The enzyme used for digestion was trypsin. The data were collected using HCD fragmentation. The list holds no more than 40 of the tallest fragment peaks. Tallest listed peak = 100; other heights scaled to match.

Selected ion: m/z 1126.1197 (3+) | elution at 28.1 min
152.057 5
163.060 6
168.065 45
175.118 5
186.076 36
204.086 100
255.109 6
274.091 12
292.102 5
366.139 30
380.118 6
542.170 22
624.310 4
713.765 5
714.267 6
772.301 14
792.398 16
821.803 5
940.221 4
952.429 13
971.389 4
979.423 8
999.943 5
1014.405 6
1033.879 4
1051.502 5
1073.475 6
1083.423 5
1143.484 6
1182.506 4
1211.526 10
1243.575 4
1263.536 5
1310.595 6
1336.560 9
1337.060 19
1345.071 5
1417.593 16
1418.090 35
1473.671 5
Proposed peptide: none found